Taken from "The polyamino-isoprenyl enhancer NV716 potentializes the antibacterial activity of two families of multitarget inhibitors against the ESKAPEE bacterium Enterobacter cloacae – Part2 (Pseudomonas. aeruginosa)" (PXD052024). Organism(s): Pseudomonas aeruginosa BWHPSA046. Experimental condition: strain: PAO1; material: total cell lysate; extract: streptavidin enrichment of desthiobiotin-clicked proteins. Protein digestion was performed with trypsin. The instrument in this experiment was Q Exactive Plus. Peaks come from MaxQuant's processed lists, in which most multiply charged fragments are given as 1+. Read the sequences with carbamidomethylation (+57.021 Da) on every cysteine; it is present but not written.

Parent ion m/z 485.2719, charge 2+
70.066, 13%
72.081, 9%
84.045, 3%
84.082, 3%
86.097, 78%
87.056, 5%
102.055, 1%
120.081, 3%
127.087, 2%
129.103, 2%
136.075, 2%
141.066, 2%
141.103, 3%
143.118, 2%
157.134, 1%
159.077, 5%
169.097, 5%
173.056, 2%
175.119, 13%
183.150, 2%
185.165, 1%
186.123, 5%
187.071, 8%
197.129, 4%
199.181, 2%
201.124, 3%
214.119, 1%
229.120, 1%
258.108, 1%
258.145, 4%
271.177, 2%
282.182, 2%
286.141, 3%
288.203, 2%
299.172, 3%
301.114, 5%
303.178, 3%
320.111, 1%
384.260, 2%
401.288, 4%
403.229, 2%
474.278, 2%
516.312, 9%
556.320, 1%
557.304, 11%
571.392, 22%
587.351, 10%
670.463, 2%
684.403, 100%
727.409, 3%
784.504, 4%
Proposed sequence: DGIPAIVER [almost certain]
Modified residues: none
Formula: C42H72N12O14
Explained intensity: 69%
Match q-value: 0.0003
Protein's organism: Pseudomonas aeruginosa
Order not fixed by the main ion series: D1-G2, V7-E8
Peak annotations:
mz,ion
70.066,immonium P
72.081,immonium V
84.045,immonium E-H2O
86.097,immonium L/I
102.055,immonium E
141.103,int. PA-CO
169.097,int. PA
173.056,b2
175.119,y1
201.124,int. VE-CO
229.120,int. VE
258.145,a3
282.182,int. IPA
286.141,b3
403.229,y3
516.312,y4
587.351,y5
684.403,y6